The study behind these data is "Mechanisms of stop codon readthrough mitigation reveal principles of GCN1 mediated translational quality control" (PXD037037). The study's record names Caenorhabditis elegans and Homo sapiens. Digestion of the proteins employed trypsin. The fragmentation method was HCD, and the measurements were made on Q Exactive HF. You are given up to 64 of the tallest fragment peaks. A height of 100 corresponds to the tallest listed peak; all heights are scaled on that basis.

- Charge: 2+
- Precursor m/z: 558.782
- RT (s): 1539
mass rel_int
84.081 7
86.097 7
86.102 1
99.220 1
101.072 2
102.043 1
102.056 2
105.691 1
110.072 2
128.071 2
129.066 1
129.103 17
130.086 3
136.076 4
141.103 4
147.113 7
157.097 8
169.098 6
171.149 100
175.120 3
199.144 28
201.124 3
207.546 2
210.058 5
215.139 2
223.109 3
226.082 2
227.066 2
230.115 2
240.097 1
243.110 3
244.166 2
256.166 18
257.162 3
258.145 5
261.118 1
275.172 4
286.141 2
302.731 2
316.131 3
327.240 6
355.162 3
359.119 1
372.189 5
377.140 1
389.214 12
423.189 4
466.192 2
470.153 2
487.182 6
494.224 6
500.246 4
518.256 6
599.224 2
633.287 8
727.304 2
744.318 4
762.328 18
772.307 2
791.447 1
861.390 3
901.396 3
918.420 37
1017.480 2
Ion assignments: 147.113 (y1 +K) | 275.172 (y2 +Q) | 389.214 (y3 +N) | 518.256 (y4 +E) | 633.287 (y5 +D) | 762.328 (y6 +E) | 861.390 (y7 +V) | 918.420 (y8 +G) | 1017.480 (y9 +V) | 199.144 (b2 +VV) | 256.166 (b3 +G) | 129.103 (y1-H2O) | 130.086 (y1-NH3) | 257.162 (y2-H2O) | 258.145 (y2-NH3) | 372.189 (y3-NH3) | 500.246 (y4-H2O) | 744.318 (y6-H2O) | 901.396 (y8-NH3) | 171.149 (a2) | 157.097 (internal VG) | 243.110 (internal NQ) | 286.141 (internal GVE) | 359.119 (internal DEN) | 487.182 (internal DENQ) | 84.081 (immonium K-NH3) | 101.072 (immonium Q) | 102.056 (immonium E)
Proposed peptide: VVGVEDENQK (confident)
Calculated mass: 1115.5459 Da
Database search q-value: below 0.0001